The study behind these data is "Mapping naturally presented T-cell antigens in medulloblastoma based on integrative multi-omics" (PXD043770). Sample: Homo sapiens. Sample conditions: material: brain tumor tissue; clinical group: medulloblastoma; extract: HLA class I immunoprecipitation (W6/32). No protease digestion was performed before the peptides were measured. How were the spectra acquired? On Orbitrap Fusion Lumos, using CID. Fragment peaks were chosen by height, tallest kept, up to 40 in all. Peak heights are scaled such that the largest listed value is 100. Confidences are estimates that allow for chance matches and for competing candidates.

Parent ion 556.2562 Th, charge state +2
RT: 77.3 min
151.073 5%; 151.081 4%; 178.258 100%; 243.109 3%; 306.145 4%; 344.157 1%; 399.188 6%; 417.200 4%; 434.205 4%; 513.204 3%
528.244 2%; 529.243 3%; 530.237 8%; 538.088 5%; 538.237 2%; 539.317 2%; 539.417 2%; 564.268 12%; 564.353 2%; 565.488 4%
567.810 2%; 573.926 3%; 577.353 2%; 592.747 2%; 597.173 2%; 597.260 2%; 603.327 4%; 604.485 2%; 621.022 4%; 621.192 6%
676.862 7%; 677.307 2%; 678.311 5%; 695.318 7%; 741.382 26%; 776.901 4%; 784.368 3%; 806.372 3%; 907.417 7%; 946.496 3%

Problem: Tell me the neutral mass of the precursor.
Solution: 1110.498 Da, the result of (m/z minus 1.00728) times 2.

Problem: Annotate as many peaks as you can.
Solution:
306.145	y2 +TW
434.205	y3 +Q
695.318	y5 +FN
417.200	b4
564.268	b5 +F
678.311	b6 +N
806.372	b7 +Q
907.417	b8 +T
530.237	y4-H2O
677.307	y5-H2O
399.188	b4-H2O
344.157	internal NQT

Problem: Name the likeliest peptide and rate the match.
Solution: DTSIFNQTW
Match confidence: 0.99

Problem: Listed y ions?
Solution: y2, y3 and y5.

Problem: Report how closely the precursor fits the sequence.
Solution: Error in ppm: -0.3 (calculated m/z 556.2564).

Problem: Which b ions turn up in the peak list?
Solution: b4, b5, b6, b7 and b8.

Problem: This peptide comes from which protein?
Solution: Maspardin (SPG21, Q9NZD8), residues 139 to 147.